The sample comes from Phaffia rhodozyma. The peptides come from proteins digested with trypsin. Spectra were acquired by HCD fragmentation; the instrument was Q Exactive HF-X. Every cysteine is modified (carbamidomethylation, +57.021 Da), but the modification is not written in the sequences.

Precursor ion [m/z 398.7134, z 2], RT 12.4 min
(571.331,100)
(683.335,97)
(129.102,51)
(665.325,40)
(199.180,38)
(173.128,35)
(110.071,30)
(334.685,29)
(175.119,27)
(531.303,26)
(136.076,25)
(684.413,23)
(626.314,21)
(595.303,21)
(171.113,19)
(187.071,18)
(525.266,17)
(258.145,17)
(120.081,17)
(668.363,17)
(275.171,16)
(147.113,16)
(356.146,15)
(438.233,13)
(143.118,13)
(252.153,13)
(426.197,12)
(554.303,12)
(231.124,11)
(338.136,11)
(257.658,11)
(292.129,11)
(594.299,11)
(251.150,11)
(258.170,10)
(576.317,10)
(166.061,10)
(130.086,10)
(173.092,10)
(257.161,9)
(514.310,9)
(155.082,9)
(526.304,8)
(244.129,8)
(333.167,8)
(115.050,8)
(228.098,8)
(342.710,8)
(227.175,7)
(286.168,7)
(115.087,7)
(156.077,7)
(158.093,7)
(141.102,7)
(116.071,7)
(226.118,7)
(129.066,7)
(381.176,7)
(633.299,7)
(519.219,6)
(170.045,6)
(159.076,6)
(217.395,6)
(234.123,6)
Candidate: IGTSYQK
Conf.: high
Formula: C35H57N9O12
Error: -0.5 ppm
Intensity explained: 35%
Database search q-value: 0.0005
Protein match: Molecular co-chaperone STI1 (A0A0F7SZ19)
Stretches of unproven order: none
Peak annotations:
147.113	y1
275.171	y2
438.233	y3
525.266	y4
626.314	y5
683.335	y6
171.113	b2
129.102	y1-H2O
130.086	y1-NH3
257.161	y2-H2O
258.145	y2-NH3
665.325	y6-H2O
333.167	y6-H2O^2
143.118	a2
136.076	immonium Y